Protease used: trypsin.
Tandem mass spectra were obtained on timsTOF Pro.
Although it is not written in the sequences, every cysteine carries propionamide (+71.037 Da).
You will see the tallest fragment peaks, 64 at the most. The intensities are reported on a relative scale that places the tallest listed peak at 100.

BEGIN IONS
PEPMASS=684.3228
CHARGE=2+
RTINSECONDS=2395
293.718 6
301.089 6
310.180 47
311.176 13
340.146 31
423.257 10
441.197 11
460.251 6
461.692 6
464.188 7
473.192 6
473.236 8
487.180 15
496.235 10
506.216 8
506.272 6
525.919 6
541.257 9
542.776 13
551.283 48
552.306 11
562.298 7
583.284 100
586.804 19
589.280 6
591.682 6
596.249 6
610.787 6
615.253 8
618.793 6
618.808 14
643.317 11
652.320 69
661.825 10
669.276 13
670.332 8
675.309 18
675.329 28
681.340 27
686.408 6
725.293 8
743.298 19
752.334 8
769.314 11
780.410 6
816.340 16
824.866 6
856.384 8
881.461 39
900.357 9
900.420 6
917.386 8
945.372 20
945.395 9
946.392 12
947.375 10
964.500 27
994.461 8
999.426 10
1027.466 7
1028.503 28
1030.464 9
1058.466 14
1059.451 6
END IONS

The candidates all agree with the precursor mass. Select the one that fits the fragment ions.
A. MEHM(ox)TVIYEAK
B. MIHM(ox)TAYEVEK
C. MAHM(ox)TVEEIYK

Best fit: C
The b and y ions that match come to 1 for A, 1 for B and 15 for C.

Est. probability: 99%
Peak identities: 310.18 -> y2+; 340.15 -> b3+; 423.26 -> y3+; 464.19 -> b8-H2O++; 473.19 -> b8++; 487.18 -> b4+; 551.28 -> y9-CH4SO++; 552.31 -> y4+; 583.28 -> y9++; 586.80 -> y10-CH4SO++; 618.79 -> y10++; 652.32 -> p-CH4SO++; 669.28 -> b6-H2O+; 675.31 -> p-H2O++; 681.34 -> y5+; 780.41 -> y6+; 816.34 -> b7+; 881.46 -> y7+; 917.39 -> a8+; 945.37 -> b8+; 964.50 -> y8-CH4SO+; 994.46 -> b9-CH4SO+; 1028.50 -> y8+; 1030.46 -> a9+; 1058.47 -> b9+